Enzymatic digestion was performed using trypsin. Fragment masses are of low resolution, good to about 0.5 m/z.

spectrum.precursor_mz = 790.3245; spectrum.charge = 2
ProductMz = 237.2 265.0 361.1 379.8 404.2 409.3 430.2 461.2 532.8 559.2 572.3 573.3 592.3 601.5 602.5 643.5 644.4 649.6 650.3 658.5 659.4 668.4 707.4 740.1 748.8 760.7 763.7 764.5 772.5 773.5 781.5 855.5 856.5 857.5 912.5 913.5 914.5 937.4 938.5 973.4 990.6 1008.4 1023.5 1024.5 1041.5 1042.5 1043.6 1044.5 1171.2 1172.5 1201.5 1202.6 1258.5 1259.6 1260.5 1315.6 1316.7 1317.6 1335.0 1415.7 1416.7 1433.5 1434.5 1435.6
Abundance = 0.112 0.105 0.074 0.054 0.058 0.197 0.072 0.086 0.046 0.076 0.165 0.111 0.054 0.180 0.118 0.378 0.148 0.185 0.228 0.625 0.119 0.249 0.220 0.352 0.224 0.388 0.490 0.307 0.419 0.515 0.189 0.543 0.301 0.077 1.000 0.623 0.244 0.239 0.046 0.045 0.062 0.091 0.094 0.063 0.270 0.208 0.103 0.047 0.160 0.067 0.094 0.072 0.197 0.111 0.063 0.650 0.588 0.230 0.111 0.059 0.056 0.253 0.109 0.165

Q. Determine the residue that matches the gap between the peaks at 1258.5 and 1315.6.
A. Between the peaks lies a gap of 57.1, matching glycine (G), for which the residue mass is 57.0.

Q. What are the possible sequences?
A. TYGGC(+57.02)EGPDAM(+31.99)YVK [0.90]

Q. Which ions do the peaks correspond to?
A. [(237.2, "a_2"), (265.0, "b_2"), (361.1, "b_4-H2O"), (409.3, "y_3"), (572.3, "y_4"), (592.3, "y_10-H2O++"), (601.5, "y_10++"), (643.5, "y_5"), (644.4, "y_5 13C"), (650.3, "b_6-H2O"), (658.5, "y_12++"), (668.4, "b_6"), (707.4, "b_7-H2O"), (740.1, "y_13++"), (781.5, "precursor-H2O++"), (855.5, "y_7"), (856.5, "y_7 13C"), (912.5, "y_8"), (913.5, "y_8 13C"), (937.4, "b_9"), (938.5, "b_9 13C"), (990.6, "b_10-H2O"), (1008.4, "b_10"), (1023.5, "y_9-H2O"), (1041.5, "y_9"), (1042.5, "y_9 13C"), (1171.2, "b_11"), (1201.5, "y_10"), (1202.6, "y_10 13C"), (1258.5, "y_11"), (1259.6, "y_11 13C"), (1315.6, "y_12"), (1316.7, "y_12 13C"), (1415.7, "b_13-H2O"), (1416.7, "b_13-H2O 13C"), (1433.5, "b_13"), (1434.5, "b_13 13C")]

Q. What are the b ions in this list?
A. b2, b6, b9, b10, b11 and b13.